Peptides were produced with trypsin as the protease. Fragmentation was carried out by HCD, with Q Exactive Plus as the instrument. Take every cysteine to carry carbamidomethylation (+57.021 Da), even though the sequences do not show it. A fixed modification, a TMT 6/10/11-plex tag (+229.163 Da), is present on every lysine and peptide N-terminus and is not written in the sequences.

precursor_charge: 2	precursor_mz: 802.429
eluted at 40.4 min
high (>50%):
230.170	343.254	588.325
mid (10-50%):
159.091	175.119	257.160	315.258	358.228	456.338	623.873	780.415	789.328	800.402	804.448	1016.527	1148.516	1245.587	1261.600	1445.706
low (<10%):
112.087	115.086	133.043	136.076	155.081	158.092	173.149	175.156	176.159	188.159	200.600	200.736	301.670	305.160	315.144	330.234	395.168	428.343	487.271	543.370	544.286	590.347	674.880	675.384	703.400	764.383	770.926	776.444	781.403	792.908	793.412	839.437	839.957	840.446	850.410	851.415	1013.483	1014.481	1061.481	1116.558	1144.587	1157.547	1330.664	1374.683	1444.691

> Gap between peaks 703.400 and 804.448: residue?
It works out to 101.048, which fits threonine (T) (residue mass 101.048).

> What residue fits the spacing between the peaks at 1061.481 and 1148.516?
The spacing comes out at 87.035. That corresponds to serine (S), residue mass 87.032.

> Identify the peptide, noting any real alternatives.
LISCTPDAGWVR, probability 0.99

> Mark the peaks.
112.087 is R-NH3 immonium | 133.043 is C(cam) immonium | 158.092 is y1-NH3 | 159.091 is W immonium | 175.119 is y1 | 230.170 is intact tag | 257.160 is y2-NH3 | 315.144 is AGW internal | 315.258 is a1 | 343.254 is b1 | 428.343 is a2 | 456.338 is b2 | 543.370 is b3 | 588.325 is y5 | 703.400 is b4 | 800.402 is y7 | 804.448 is b5 | 1016.527 is b7 | 1061.481 is y9 | 1144.587 is b9 | 1148.516 is y10 | 1261.600 is y11 | 1330.664 is b10

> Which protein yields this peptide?
Ribonuclease II (DQK91_04835, A0A6P1ZNT8), residues 405 to 416 (shared; other genes: 1).

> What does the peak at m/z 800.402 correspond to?
mz=800.402; ion=y7; description=the last 7 residues (PDAGWVR), charge 1+